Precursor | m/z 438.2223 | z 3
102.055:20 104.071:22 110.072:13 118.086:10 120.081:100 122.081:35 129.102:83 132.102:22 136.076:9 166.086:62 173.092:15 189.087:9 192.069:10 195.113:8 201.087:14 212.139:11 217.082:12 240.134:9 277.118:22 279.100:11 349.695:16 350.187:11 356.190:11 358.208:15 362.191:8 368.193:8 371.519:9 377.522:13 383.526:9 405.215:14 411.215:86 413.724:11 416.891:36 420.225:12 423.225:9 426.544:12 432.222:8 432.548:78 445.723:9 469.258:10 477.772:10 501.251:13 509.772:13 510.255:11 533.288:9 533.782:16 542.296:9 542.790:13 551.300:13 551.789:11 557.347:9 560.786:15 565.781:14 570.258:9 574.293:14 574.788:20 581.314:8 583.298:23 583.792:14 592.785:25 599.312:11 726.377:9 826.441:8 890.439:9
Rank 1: KERESIM(ox)KEF
Estimated confidence: very strong
Modifications: oxidation on M7; Elemental formula: C56H93N15O19S; Theoretical neutral mass: 1311.6493 Da; Precursor mass error: -3.2 ppm; Share of listed intensity explained: 41%; Bonds covered: 5 of 9; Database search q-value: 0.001
Identified fragments: 102.06 is imm E, 120.08 is imm F, 166.09 is y1, 240.13 is b2-H2O, 277.12 is y2-H2O, 405.22 is y3-H2O, 416.89 is prec-CH4SO(3+), 423.23 is y3, 432.22 is prec-H2O(3+), 432.55 is prec-NH3(3+), 445.72 is b7(2+), 509.77 is b8(2+), 560.79 is y9-CH4SO(2+), 565.78 is b9-NH3(2+), 570.26 is y4, 574.29 is b9(2+), 592.79 is y9(2+), 726.38 is b6-NH3, 826.44 is b7-CH4SO, 890.44 is b7

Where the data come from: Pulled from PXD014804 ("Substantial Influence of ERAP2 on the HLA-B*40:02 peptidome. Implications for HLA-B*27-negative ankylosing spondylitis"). Sample species: Homo sapiens. Recorded for this sample: strain: HMy2.C1R transfected with HLA-B*40:02; material: B lymphoblastoid cells; extract: HLA class I-bound peptides (W6/32 immunoaffinity, acid elution). Digestion: none; peptides measured without protease treatment. The fragmentation method was HCD, and the measurements were made on Q Exactive.